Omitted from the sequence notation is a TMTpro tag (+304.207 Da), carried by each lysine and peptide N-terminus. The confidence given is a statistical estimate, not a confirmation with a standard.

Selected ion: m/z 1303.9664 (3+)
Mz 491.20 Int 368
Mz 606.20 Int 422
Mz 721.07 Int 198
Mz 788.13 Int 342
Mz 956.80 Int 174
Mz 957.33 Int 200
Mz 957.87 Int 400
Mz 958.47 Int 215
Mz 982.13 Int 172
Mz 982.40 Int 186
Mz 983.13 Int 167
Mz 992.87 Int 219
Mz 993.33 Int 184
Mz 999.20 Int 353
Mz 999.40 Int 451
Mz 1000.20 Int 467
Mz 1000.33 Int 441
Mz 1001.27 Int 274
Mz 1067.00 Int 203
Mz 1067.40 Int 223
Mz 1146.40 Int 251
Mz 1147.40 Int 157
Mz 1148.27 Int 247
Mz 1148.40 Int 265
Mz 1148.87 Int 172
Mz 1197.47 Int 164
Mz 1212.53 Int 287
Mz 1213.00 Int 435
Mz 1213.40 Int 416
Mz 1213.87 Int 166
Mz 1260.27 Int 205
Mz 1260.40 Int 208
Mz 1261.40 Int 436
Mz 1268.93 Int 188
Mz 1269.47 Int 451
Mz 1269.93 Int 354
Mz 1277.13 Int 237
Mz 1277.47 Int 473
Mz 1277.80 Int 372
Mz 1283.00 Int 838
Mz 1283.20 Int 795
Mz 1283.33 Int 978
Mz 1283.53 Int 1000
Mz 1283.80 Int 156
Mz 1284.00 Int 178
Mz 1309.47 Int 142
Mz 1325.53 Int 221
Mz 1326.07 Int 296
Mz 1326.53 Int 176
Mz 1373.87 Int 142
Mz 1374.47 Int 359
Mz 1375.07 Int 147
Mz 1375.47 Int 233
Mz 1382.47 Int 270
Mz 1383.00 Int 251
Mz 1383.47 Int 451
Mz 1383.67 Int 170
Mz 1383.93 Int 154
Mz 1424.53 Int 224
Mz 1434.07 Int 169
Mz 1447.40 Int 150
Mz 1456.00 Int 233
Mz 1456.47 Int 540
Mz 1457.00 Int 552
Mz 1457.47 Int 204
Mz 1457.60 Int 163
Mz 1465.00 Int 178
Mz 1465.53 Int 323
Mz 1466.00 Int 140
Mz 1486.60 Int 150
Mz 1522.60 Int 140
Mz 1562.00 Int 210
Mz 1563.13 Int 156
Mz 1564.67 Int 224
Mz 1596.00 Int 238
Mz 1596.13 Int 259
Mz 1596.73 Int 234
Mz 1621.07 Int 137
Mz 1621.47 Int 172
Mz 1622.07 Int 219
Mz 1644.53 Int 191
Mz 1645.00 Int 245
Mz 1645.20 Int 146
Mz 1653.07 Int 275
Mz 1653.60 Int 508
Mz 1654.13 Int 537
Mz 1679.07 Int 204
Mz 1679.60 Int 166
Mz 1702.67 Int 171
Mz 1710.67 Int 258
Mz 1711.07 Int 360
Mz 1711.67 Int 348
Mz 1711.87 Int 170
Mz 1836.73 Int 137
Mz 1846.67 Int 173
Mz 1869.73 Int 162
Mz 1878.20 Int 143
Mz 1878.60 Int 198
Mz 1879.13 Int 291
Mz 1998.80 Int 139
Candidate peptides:
  ADN(deam)NFN(deam)KEQQNAFYEILNM(ox)PNLNEEQR (prob. 0.25)
  ADN(deam)N(deam)FNKEQQNAFYEILNM(ox)PNLNEEQR (prob. 0.15)
  ADN(deam)NFNKEQQN(deam)AFYEILNM(ox)PNLNEEQR (prob. 0.15)
  ADNNFN(deam)KEQQN(deam)AFYEILNM(ox)PNLNEEQR (prob. 0.05)
  another sequence or form (prob. 0.40)
Positional isomers that this scan does not fully resolve.
Assignments for the first candidate: [(788.13, "y6"), (999.40, "y8"), (1146.40, "y9"), (1260.40, "y10"), (1486.60, "y12"), (1465.00, "y21++"), (1522.60, "y22++"), (1596.13, "y23++"), (1653.07, "y24++"), (1710.67, "y25++"), (491.20, "b2"), (606.20, "b3"), (982.40, "b6"), (957.87, "b11++"), (992.87, "b12++"), (1067.00, "b13++"), (1148.40, "b14++"), (1213.00, "b15++"), (1269.47, "b16++"), (1326.07, "b17++"), (1382.47, "b18++"), (1456.47, "b19++"), (1562.00, "b21++"), (1147.40, "y9 iso1")]

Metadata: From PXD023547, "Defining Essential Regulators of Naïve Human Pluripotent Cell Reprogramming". In terms of species, the sample is from Homo sapiens. Conditions of this sample: material: pluripotent stem cell chromatin; extract: anti-PCGF3+5 chromatin immunoprecipitation (RIME). Protein digestion was performed with trypsin. Instrument: Orbitrap Fusion Lumos (fragmentation by CID). Expect fragment mass errors of up to 0.5 m/z.